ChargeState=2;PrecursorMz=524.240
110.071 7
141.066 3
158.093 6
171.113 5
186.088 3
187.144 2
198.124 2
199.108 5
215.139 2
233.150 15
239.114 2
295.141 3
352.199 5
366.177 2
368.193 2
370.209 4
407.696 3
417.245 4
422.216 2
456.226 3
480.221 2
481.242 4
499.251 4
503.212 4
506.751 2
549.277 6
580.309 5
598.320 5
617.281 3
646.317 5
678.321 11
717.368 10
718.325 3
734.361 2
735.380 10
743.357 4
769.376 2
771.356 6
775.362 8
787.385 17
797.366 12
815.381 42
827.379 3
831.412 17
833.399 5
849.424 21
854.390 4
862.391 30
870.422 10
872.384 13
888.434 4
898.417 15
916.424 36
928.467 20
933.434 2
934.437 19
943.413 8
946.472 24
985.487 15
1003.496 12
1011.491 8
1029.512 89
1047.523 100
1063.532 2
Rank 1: NASENDERL 90%
Modified residues: none; Chemical formula: C40H66N14O19; Calculated monoisotopic mass: 1046.4629 Da; Bonds covered: 5 of 8; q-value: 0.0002; Protein match: Activity-dependent neuroprotector homeobox protein (ADNP, Q9H2P0); Species: Homo sapiens; Measured neutral mass: 1046.465 Da
Assigned peaks: {"a2+": 158.093, "b2+": 186.088, "y3+": 417.245, "y5+": 646.317, "y6+": 775.362, "y7+": 862.391, "y8+": 933.434}
Another precursor seems to contribute: TPNHVEHTL, 2+, precursor 524.26. Ions: b2+ 199.108, y2+ 233.150, y3+ 370.209, y4+ 499.251, b5+ 549.277, y5+ 598.320, b6+ 678.321, y6+ 735.380, b7+ 815.381, y7+ 849.424, b8+ 916.424, y8+ 946.472

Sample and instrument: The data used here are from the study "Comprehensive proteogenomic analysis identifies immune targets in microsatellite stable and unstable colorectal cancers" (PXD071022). Origin (species): Homo sapiens. Experimental condition: material: primary tumor tissue (rectum); clinical group: rectum adenocarcinoma; extract: HLA class I peptides (W6/32 immunoprecipitation). These are peptides measured without any protease digest. These spectra were measured on Orbitrap Ascend.